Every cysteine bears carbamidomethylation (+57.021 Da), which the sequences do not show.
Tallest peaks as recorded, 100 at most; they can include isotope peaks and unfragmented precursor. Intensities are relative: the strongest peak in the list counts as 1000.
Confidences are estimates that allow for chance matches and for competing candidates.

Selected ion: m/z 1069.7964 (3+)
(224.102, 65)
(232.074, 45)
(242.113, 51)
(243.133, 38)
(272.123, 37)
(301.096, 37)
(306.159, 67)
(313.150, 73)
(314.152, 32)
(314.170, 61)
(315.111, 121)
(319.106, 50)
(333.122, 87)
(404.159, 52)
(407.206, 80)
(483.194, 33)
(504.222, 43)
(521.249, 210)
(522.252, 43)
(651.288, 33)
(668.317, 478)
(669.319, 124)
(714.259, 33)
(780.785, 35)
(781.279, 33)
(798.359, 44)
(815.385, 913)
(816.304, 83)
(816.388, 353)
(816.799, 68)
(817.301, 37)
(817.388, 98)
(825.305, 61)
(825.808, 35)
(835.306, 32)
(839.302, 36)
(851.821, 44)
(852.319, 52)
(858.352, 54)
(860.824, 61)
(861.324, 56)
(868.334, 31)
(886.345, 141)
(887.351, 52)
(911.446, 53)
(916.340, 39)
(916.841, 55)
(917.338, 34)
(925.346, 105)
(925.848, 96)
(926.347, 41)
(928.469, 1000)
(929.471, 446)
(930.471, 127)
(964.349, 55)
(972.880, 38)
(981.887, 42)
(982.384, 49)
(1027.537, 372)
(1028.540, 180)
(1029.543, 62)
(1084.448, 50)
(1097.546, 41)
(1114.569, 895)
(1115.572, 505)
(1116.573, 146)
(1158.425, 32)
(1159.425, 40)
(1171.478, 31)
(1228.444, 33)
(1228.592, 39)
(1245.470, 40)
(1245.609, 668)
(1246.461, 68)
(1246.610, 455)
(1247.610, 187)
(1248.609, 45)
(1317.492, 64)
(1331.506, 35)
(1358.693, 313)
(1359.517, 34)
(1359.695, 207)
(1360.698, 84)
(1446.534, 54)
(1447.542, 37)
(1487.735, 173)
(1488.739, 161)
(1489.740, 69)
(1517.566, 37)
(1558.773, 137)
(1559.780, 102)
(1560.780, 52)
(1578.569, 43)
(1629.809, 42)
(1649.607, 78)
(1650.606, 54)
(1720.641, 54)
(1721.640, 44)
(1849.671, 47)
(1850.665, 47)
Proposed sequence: ATCASNSGHPTSCCSAAELMSVLFFNTMR
Conf.: 99%
Modified residues: only the fixed ones | Calculated mass: 3206.3712 Da | Mass error: -1.2 ppm | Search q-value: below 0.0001 | Protein match: Transketolase (tktb, A0A8C4HB22) | Residues whose order the peaks leave open: A1-C3, S5-H9, P10-T11, C14-S15, M28-R29
Annotation: 232.07 internal CA; 243.13 internal EL; 272.12 internal AAE; 301.10 internal CAS-H2O; 306.16 y2; 314.17 internal AEL; 315.11 b3-H2O; 319.11 internal CAS; 333.12 b3; 404.16 b4; 407.21 y3; 483.19 b10-H2O++; 504.22 y4-NH3; 521.25 y4; 522.25 y4 M+1; 651.29 y5-NH3; 668.32 y5; 669.32 y5 M+1; 780.79 b15-H2O++; 798.36 y6-NH3; 815.39 y6; 816.30 b16-H2O++; 816.39 y6 M+1; 816.80 b16-H2O++ M+1; 817.30 b16-H2O++ M+2; 817.39 y6 M+2; 825.31 b16++; 825.81 b16++ M+1; 851.82 b17-H2O++; 852.32 b17-NH3++; 858.35 a9; 860.82 b17++; 861.32 b17++ M+1; 868.33 b9-H2O; 886.35 b9; 887.35 b9 M+1; 911.45 y7-NH3; 916.34 b18-H2O++; 916.84 b18-NH3++; 917.34 b18-NH3++ M+1; 925.35 b18++; 925.85 b18++ M+1; 926.35 b18++ M+2; 928.47 y7; 929.47 y7 M+1; 930.47 y7 M+2; 972.88 b19-H2O++; 981.89 b19++; 982.38 b19++ M+1; 1027.54 y8; 1028.54 y8 M+1; 1029.54 y8 M+2; 1084.45 b11; 1097.55 y9-NH3; 1114.57 y9; 1115.57 y9 M+1; 1116.57 y9 M+2; 1171.48 b12; 1228.59 y10-NH3; 1245.61 y10; 1246.61 y10 M+1; 1247.61 y10 M+2; 1248.61 y10 M+3; 1331.51 b13; 1358.69 y11; 1359.70 y11 M+1; 1360.70 y11 M+2; 1487.74 y12; 1488.74 y12 M+1; 1489.74 y12 M+2; 1558.77 y13; 1559.78 y13 M+1; 1560.78 y13 M+2; 1578.57 b15; 1629.81 y14; 1649.61 b16; 1650.61 b16 M+1; 1720.64 b17; 1721.64 b17 M+1; 1849.67 b18; 1850.67 b18 M+1

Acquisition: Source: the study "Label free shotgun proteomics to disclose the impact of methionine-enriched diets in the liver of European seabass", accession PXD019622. Sample source (organism): Dicentrarchus labrax. Experimental condition: material: liver; time: 85 days of feeding. Digest: trypsin. The instrument was Q Exactive.